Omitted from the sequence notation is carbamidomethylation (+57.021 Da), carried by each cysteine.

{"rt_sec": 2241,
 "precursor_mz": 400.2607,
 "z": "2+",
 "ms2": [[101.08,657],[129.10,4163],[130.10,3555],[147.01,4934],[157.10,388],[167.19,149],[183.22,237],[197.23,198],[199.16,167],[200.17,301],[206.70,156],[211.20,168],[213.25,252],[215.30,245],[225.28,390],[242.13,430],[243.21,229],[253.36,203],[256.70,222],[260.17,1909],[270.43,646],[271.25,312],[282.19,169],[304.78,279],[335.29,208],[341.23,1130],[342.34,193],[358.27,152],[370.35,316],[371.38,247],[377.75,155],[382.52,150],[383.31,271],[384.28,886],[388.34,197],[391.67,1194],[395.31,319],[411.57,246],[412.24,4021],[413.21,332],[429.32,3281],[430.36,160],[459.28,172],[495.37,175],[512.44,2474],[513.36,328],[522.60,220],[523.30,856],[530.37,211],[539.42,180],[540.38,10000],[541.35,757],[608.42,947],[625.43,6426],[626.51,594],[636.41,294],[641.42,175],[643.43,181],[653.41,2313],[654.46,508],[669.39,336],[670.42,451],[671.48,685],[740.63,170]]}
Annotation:
y1: 147.01
y2: 260.17
y5: 530.37
b3: 341.23
b4: 412.24
b5: 540.38
b6: 653.41
b4-17: 395.31
b5-17: 523.30
b6-17: 636.41
a1: 129.10
a4: 384.28
b4+i: 413.21
b5+i: 541.35
b6+i: 654.46
Assignment: RLAAQLK [very strong, 99%]
Modifications: none
Calculated monoisotopic mass: 798.5076 Da
Precursor mass error: -0.9 ppm
Observed mass: 798.507 Da

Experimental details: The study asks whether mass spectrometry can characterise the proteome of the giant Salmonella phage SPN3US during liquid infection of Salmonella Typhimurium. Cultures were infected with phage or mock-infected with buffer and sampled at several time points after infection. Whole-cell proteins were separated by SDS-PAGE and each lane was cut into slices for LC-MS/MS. Sample conditions: organism: Salmonella enterica serovar Typhimurium; material: cells; medium: M9CA medium with glucose. enzyme=trypsin. The instrument was Orbitrap Fusion Lumos. Fragments were measured at unit resolution, so match them within 0.5 m/z.